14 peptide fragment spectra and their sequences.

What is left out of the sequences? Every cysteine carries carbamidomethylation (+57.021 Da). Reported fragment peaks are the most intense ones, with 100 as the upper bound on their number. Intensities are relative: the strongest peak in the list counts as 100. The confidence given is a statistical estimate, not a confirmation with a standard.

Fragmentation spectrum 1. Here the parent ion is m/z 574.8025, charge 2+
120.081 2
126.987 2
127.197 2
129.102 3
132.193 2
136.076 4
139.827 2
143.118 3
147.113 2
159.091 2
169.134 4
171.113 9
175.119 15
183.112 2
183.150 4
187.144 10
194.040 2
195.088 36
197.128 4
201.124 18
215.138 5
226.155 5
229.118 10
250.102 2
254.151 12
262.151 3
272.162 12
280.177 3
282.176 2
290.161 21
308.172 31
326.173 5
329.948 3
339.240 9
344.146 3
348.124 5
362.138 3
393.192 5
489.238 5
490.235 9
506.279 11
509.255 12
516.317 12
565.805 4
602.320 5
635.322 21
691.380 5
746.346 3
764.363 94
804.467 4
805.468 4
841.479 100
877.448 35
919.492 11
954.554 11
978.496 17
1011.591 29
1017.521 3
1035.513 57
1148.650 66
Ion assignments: y1+ at 175.119 | y2+ at 262.151 | y3+ at 393.192 | y4+ at 506.279 | y5+ at 635.322 | y6+ at 764.363 | y7+ at 877.448 | y8+ at 978.496 | y9+ at 1035.513 | b2+ at 171.113 | b3+ at 272.162 | y6-H2O+ at 746.346 | y9-H2O++ at 509.255 | b3-H2O+ at 254.151 | a2+ at 143.118 | internal TI-CO at 187.144 | internal TI-H2O at 197.128 | internal TI at 215.138
Putative peptide: IGTIEELMSR (very high)
Chemical formula: C48H85N13O17S
Stretches of unproven order: none

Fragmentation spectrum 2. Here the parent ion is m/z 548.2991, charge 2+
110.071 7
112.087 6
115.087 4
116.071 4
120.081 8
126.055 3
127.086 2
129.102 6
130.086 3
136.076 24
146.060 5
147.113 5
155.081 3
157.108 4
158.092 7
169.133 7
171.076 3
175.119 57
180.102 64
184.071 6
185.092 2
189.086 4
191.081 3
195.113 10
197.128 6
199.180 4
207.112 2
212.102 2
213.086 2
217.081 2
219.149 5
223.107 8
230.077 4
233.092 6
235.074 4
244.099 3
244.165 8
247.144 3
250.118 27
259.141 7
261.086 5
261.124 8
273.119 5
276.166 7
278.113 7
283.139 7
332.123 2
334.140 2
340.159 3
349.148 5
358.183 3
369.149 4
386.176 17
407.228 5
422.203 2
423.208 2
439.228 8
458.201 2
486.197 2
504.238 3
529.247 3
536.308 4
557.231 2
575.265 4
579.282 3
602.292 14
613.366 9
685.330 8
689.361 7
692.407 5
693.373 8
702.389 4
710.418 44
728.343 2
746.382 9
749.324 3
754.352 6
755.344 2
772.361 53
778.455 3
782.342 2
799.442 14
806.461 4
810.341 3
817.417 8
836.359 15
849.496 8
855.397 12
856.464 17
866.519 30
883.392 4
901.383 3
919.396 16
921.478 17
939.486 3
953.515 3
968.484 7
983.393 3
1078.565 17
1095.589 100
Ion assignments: y1+ at 175.119 | y5+ at 613.366 | y6+ at 710.418 | y7+ at 866.519 | b2+ at 230.077 | b3+ at 386.176 | b6+ at 693.373 | b8+ at 921.478 | y1-H2O+ at 157.108 | y1-NH3+ at 158.092 | y2-NH3+ at 273.119 | y6-H2O+ at 692.407 | y7-NH3+ at 849.496 | b3-NH3+ at 369.149 | a3+ at 358.183 | precursor+ at 1095.589 | internal PPLID at 536.308 | R-NH3 immonium at 112.087
Putative peptide: NDRPPLIDR (very high)
Chemical formula: C46H78N16O15
Stretches of unproven order: N1-D2, P5-L6, I7-D8

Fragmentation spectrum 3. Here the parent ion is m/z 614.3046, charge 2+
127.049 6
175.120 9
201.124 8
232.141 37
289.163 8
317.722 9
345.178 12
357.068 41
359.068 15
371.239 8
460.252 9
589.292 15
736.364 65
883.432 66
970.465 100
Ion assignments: y1+ at 175.120 | y2+ at 232.141 | y4+ at 460.252 | y5+ at 589.292 | y6+ at 736.364 | y7+ at 883.432 | y8+ at 970.465 | b4+ at 345.178 | b2-H2O+ at 127.049 | internal SI at 201.124
Putative peptide: GSISFFEIDGR (very high)
Chemical formula: C55H82N14O18
Stretches of unproven order: G1-I3, I8-D9

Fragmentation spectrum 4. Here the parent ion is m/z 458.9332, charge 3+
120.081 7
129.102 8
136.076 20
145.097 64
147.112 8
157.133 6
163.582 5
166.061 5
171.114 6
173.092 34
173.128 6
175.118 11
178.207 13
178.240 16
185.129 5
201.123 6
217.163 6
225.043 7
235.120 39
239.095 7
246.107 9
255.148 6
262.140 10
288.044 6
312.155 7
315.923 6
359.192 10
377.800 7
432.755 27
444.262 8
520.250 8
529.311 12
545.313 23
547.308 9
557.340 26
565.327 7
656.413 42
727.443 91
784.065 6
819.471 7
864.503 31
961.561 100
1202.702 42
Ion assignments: y1+ at 175.118 | y4+ at 444.262 | y5+ at 557.340 | y6+ at 656.413 | y7+ at 727.443 | y8+ at 864.503 | y8++ at 432.755 | y9+ at 961.561 | y11++ at 545.313 | y12+ at 1202.702 | b2+ at 173.092 | y2-NH3+ at 255.148 | a2+ at 145.097 | internal AL-CO at 157.133 | internal LG at 171.114 | internal AL at 185.129 | internal PH at 235.120
Putative peptide: TALGAPHAVLATPR (very high)
Chemical formula: C61H103N19O17
Stretches of unproven order: T1-A2, G4-A5, A11-P13

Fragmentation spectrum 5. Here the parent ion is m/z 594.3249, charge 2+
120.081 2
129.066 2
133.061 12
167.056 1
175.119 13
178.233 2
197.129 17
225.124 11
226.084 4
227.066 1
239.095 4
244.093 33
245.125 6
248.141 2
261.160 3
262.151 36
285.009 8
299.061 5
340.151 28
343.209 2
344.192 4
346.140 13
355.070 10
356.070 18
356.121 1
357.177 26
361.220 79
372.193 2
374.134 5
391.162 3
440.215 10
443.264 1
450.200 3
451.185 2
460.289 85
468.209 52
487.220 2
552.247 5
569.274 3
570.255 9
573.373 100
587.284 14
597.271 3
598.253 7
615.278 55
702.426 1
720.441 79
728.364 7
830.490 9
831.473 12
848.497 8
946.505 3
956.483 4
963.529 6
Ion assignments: y1+ at 175.119 | y2+ at 262.151 | y3+ at 361.220 | y4+ at 460.289 | y5+ at 573.373 | y6+ at 720.441 | y7+ at 848.497 | y8+ at 963.529 | b2+ at 225.124 | b3+ at 340.151 | b4+ at 468.209 | b5+ at 615.278 | b6+ at 728.364 | y2-NH3+ at 245.125 | y3-H2O+ at 343.209 | y3-NH3+ at 344.192 | y4-NH3+ at 443.264 | y6-H2O+ at 702.426 | y7-H2O+ at 830.490 | y7-NH3+ at 831.473 | y8-NH3+ at 946.505 | b4-H2O+ at 450.200 | b4-NH3+ at 451.185 | b5-H2O+ at 597.271 | b5-NH3+ at 598.253 | a2+ at 197.129 | a4+ at 440.215 | a5+ at 587.284 | internal DQ at 244.093 | internal FL at 261.160 | internal IDQ at 357.177 | internal DQF at 391.162 | F immonium at 120.081
Putative peptide: (pyro)-QIDQFLVVSR (very high)
Chemical formula: C54H86N14O16
Stretches of unproven order: Q1-I2

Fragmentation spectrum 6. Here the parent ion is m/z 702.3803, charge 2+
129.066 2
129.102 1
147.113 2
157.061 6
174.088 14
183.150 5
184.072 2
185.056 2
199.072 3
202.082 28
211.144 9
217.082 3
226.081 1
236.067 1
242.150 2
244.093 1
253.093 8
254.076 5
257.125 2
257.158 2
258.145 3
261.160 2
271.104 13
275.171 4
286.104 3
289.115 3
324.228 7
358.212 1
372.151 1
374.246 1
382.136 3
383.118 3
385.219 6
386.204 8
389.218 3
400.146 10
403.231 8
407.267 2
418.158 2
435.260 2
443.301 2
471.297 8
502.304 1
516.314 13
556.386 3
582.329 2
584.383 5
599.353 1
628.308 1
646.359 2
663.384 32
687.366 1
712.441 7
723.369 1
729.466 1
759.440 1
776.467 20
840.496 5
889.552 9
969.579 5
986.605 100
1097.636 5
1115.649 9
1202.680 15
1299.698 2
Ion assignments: y1+ at 147.113 | y2+ at 275.171 | y3+ at 403.231 | y4+ at 516.314 | y5+ at 663.384 | y6+ at 776.467 | y7+ at 889.552 | y8+ at 986.605 | y9+ at 1115.649 | y10+ at 1202.680 | b2+ at 202.082 | b3+ at 289.115 | b4+ at 418.158 | y1-H2O+ at 129.102 | y2-NH3+ at 258.145 | y3-H2O+ at 385.219 | y3-NH3+ at 386.204 | y5-NH3+ at 646.359 | y6-NH3+ at 759.440 | y8-NH3+ at 969.579 | y9-H2O+ at 1097.636 | b2-H2O+ at 184.072 | b2-NH3+ at 185.056 | b3-H2O+ at 271.104 | b4-H2O+ at 400.146 | b7-H2O+ at 723.369 | a2+ at 174.088 | internal PL-CO at 183.150 | internal SE-H2O at 199.072 | internal PL at 211.144 | internal SE at 217.082 | internal LQ at 242.150 | internal QQ at 257.125 | internal IF at 261.160 | internal PLI at 324.228 | internal LIF at 374.246 | internal FLQ at 389.218 | internal PLIF at 471.297 | internal IFLQ at 502.304 | internal PLIFL at 584.383 | internal PLIFLQ at 712.441
Putative peptide: NSSEPLIFLQQK (very high)
Chemical formula: C63H102N16O20
Stretches of unproven order: N1-S2

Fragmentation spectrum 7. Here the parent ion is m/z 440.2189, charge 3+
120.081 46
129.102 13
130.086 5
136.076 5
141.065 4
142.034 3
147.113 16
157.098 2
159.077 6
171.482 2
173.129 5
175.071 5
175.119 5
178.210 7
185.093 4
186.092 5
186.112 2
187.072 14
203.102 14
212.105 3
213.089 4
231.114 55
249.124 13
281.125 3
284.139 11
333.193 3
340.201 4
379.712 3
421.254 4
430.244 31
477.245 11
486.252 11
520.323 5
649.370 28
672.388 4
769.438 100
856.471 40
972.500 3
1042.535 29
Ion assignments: y1+ at 147.113 | y2+ at 333.193 | y3+ at 430.244 | y5+ at 672.388 | y6+ at 769.438 | y7+ at 856.471 | y8++ at 486.252 | y9+ at 1042.535 | y1-H2O+ at 129.102 | y1-NH3+ at 130.086 | y8-H2O++ at 477.245 | a2+ at 249.124 | internal SP-CO at 157.098 | internal AD-CO at 159.077 | internal SP at 185.093 | internal AD at 187.072 | internal PN at 212.105 | internal PW at 284.139 | internal PNK at 340.201 | F immonium at 120.081
Putative peptide: EFADSPNKPWK (very high)
Chemical formula: C61H87N15O18
Stretches of unproven order: E1-F2, N7-K8

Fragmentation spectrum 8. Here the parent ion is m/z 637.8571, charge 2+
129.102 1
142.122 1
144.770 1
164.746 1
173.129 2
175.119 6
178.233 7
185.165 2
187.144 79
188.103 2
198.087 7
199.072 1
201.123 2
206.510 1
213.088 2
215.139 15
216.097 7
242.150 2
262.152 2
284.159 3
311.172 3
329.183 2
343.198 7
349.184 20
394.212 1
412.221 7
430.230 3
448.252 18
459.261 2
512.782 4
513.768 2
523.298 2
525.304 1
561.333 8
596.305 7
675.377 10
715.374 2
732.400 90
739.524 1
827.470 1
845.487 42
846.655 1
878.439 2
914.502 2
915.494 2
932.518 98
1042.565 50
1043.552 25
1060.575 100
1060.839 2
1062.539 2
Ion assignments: y1+ at 175.119 | y2+ at 262.152 | y3+ at 349.184 | y4+ at 448.252 | y5+ at 561.333 | y6+ at 675.377 | y7+ at 732.400 | y8+ at 845.487 | y9+ at 932.518 | y10+ at 1060.575 | b2+ at 215.139 | b3+ at 343.198 | b4+ at 430.230 | b8+ at 827.470 | y7-NH3+ at 715.374 | y9-H2O+ at 914.502 | y9-NH3+ at 915.494 | y10-H2O+ at 1042.565 | y10-NH3+ at 1043.552 | b4-H2O+ at 412.221 | b5-H2O+ at 525.304 | a2+ at 187.144 | internal SL-CO at 173.129 | internal QS-CO at 188.103 | internal QS-H2O at 198.087 | internal SL at 201.123 | internal QS at 216.097 | internal IQ at 242.150 | internal IQS-H2O at 311.172 | internal IQS at 329.183
Putative peptide: TIQSLGNLVSSR (very high)
Chemical formula: C53H95N17O19
Stretches of unproven order: T1-I2

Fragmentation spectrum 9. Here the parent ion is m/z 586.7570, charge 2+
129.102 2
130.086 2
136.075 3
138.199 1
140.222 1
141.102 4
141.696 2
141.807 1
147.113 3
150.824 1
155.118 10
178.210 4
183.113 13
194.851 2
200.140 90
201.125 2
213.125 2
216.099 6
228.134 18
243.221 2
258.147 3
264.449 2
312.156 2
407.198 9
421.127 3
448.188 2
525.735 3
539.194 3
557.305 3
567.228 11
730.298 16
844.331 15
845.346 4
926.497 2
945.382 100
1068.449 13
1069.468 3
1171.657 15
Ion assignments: y1+ at 147.113 | y3+ at 407.198 | y4+ at 567.228 | y5+ at 730.298 | y6+ at 844.331 | y7+ at 945.382 | b2+ at 228.134 | y1-H2O+ at 129.102 | y1-NH3+ at 130.086 | y2-H2O+ at 258.147 | b3-NH3+ at 312.156 | a2+ at 200.140 | internal TN at 216.099 | internal TNYC at 539.194 | Y immonium at 136.075
Putative peptide: NITNYCMEK (very high)
Chemical formula: C48H77N13O17S2
Stretches of unproven order: N1-I2, M7-E8

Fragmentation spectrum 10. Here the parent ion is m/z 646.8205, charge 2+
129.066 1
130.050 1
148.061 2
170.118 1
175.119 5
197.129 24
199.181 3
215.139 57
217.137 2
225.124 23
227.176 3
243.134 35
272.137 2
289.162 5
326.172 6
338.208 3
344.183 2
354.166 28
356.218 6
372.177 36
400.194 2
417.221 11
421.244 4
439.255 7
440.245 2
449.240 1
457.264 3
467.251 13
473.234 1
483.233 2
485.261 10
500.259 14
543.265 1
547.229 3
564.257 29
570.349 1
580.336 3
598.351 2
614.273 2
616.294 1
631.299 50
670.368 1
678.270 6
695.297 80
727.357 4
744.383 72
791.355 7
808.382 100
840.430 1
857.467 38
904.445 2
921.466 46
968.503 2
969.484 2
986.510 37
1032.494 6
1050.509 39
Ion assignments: y1+ at 175.119 | y2+ at 289.162 | y3+ at 417.221 | y4+ at 564.257 | y5+ at 695.297 | y6+ at 808.382 | y7+ at 921.466 | y8+ at 1050.509 | b2+ at 243.134 | b3+ at 372.177 | b4+ at 485.261 | b5+ at 598.351 | y2-NH3+ at 272.137 | y3-NH3+ at 400.194 | y4-CH4SO+ at 500.259 | y4-NH3+ at 547.229 | y5-CH4SO+ at 631.299 | y5-NH3+ at 678.270 | y6-CH4SO+ at 744.383 | y6-NH3+ at 791.355 | y7-CH4SO+ at 857.467 | y7-NH3+ at 904.445 | y8-CH4SO+ at 986.510 | y8-H2O+ at 1032.494 | b2-H2O+ at 225.124 | b3-H2O+ at 354.166 | b4-H2O+ at 467.251 | b5-H2O+ at 580.336 | a2+ at 215.139 | a3+ at 344.183 | a4+ at 457.264 | a5+ at 570.349 | internal IL-CO at 199.181 | internal IL at 227.176 | internal LEI-H2O at 338.208 | internal LEI at 356.218
Putative peptide: ELEILMM(ox)QNR (very high)
Chemical formula: C53H93N15O18S2
Stretches of unproven order: E1-L2

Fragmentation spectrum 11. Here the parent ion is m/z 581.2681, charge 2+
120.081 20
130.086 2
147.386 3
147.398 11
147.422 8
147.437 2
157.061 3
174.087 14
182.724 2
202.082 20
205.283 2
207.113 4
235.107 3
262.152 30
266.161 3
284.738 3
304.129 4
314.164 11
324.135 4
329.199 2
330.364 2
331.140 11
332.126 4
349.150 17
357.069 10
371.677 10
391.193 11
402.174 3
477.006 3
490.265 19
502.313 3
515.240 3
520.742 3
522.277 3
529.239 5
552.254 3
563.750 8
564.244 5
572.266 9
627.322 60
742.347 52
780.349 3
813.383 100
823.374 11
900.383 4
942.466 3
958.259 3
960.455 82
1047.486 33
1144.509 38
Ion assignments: y2+ at 262.152 | y3+ at 391.193 | y4+ at 490.265 | y5+ at 627.322 | y5++ at 314.164 | y6+ at 742.347 | y6++ at 371.677 | y7+ at 813.383 | y8+ at 960.455 | y9+ at 1047.486 | b2+ at 202.082 | b3+ at 349.150 | b8+ at 900.383 | y9-H2O++ at 515.240 | b3-H2O+ at 331.140 | b3-NH3+ at 332.126 | b4-H2O+ at 402.174 | a2+ at 174.087 | precursor-H2O++ at 572.266 | internal SF-CO at 207.113 | internal SF at 235.107 | F immonium at 120.081
Putative peptide: NSFADHVESR (very high)
Chemical formula: C48H72N16O18
Stretches of unproven order: S9-R10

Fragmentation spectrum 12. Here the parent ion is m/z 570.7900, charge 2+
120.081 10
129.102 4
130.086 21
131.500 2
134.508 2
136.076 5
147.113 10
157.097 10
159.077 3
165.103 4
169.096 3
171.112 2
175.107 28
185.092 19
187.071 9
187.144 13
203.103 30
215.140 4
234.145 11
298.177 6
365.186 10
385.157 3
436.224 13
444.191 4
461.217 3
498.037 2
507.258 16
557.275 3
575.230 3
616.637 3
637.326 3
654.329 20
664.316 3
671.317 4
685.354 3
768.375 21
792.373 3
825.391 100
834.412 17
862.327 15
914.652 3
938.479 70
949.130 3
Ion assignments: y1+ at 147.113 | y2+ at 234.145 | y3+ at 365.186 | y4+ at 436.224 | y5+ at 507.258 | y6+ at 654.329 | y7+ at 768.375 | y8+ at 825.391 | y9+ at 938.479 | b2+ at 203.103 | y1-H2O+ at 129.102 | y1-NH3+ at 130.086 | b2-H2O+ at 185.092 | b3-H2O+ at 298.177 | a2+ at 175.107 | internal LG at 171.112 | internal TL-CO at 187.144 | internal TL at 215.140 | F immonium at 120.081
Putative peptide: TTLGNFAAMSK (very high)
Chemical formula: C49H81N13O16S
Stretches of unproven order: none

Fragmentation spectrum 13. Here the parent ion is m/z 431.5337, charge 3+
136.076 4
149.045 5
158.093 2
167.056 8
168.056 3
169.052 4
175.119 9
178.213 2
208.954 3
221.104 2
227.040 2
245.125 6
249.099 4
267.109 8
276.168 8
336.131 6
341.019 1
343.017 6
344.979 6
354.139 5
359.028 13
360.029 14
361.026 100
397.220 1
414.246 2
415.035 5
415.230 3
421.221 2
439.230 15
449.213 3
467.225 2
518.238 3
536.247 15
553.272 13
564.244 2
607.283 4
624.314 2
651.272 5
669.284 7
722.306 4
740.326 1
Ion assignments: y1+ at 175.119 | y2+ at 276.168 | y3+ at 439.230 | y4+ at 553.272 | y5+ at 624.314 | b2+ at 267.109 | b3+ at 354.139 | b4+ at 467.225 | b6+ at 669.284 | b7+ at 740.326 | y1-NH3+ at 158.093 | y3-H2O+ at 421.221 | y5-NH3+ at 607.283 | b2-H2O+ at 249.099 | b3-H2O+ at 336.131 | b4-H2O+ at 449.213 | b5-H2O+ at 536.247 | b6-H2O+ at 651.272 | b7-H2O+ at 722.306 | Y immonium at 136.076
Putative peptide: EHSLSDANYTR (very high)
Chemical formula: C53H81N17O21
Stretches of unproven order: E1-H2, S5-D6

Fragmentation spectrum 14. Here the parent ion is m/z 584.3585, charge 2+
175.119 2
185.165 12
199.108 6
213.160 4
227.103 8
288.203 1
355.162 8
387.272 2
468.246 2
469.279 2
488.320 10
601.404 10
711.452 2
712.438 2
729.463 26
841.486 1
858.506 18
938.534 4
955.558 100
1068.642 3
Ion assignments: y1+ at 175.119 | y2+ at 288.203 | y3+ at 387.272 | y4+ at 488.320 | y5+ at 601.404 | y6+ at 729.463 | y7+ at 858.506 | y8+ at 955.558 | y9+ at 1068.642 | b2+ at 213.160 | y6-H2O+ at 711.452 | y6-NH3+ at 712.438 | y7-NH3+ at 841.486 | y8-NH3+ at 938.534 | y8-H2O++ at 469.279 | a2+ at 185.165 | internal PE-CO at 199.108 | internal PE at 227.103 | internal PEQ at 355.162 | internal LPEQ at 468.246
Putative peptide: VLPEQITVLR (very high)
Chemical formula: C53H94N14O15
Stretches of unproven order: none

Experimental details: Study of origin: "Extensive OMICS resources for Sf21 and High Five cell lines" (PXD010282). The study covers Spodoptera frugiperda and Trichoplusia ni. Enzyme used for proteolysis: trypsin. Fragment peaks have been charge-reduced to 1+ wherever their charge could be determined.